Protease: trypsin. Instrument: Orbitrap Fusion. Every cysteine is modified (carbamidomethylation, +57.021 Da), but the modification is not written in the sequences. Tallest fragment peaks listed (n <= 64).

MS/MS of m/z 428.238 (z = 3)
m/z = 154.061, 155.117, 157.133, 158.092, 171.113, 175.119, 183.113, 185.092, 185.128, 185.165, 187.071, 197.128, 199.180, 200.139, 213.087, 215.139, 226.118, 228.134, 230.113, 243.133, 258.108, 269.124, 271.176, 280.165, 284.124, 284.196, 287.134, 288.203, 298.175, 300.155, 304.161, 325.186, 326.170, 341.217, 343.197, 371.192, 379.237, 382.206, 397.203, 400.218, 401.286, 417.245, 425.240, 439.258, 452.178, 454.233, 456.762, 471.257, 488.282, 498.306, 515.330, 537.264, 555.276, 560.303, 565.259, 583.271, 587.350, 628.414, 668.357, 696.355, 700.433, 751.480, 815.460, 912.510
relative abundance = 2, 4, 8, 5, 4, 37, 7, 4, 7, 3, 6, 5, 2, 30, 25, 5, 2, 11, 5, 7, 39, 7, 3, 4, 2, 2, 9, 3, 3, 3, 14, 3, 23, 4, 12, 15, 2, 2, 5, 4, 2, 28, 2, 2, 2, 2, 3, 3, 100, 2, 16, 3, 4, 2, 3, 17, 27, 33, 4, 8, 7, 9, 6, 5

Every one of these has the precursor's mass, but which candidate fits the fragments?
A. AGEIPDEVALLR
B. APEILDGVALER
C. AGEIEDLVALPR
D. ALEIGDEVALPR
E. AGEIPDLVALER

E, namely AGEIPDLVALER.

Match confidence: 99%
Ions assigned:
175.119: y1
304.161: y2
417.245: y3
488.282: y4
587.350: y5
700.433: y6
815.460: y7
912.510: y8
456.762: y8++
258.108: b3
371.192: b4
583.271: b6
696.355: b7
158.092: y1-NH3
287.134: y2-NH3
400.218: y3-NH3
471.257: y4-NH3
565.259: b6-H2O
230.113: a3
343.197: a4
555.276: a6
668.357: a7
157.133: internal AL-CO
171.113: internal VA
185.092: internal PD-CO
185.128: internal AL
187.071: internal GE
213.087: internal PD
215.139: internal EI-CO
243.133: internal EI
284.196: internal LVA
300.155: internal GEI
326.170: internal IPD
425.240: internal PDLV
439.258: internal IPDL